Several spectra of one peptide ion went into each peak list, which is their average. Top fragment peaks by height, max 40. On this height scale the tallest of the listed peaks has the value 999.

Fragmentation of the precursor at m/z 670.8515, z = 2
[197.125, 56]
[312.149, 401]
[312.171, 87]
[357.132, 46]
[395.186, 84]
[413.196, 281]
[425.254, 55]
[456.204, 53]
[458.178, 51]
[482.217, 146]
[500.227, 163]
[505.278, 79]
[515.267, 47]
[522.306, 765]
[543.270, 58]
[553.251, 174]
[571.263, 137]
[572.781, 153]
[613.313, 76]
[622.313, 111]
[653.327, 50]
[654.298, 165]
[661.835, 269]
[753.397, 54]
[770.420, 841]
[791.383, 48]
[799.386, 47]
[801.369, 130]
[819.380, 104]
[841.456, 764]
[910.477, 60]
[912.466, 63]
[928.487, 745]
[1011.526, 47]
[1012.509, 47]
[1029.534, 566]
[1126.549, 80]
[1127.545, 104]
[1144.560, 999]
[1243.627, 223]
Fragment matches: b2 (197.125); b3 (312.149); y2 (312.171); b4-H2O (395.186); b4 (413.196); y3 (425.254); b5-H2O (482.217); b5 (500.227); y4-NH3 (505.278); y9²⁺ (515.267); y4 (522.306); a6 (543.270); b6-H2O (553.251); b6 (571.263); y10²⁺ (572.781); y11-H2O²⁺ (613.313); y11²⁺ (622.313); b7-H2O (654.298); precursor-H2O²⁺ (661.835); y6-NH3 (753.397); y6 (770.420); a8 (791.383); b8-H2O (801.369); b8 (819.380); y7 (841.456); y8-H2O (910.477); y8 (928.487); y9-NH3 (1012.509); y10-H2O (1126.549); y10-NH3 (1127.545); y10 (1144.560); y11 (1243.627)
Plausible peptides:
  PVDTSATFPIHR (prob. 99%)
Formula: C60H93N17O18; Monoisotopic mass: 1339.6884 Da; Bonds covered: 9 of 11; Protein match: ATP synthase subunit beta, chloroplastic (atpB, P00827); Protein's organism: Zea mays; Residues the ladder does not order: T7-F8, H11-R12

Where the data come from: Sample organism: Zea mays. The method of fragmentation was CID.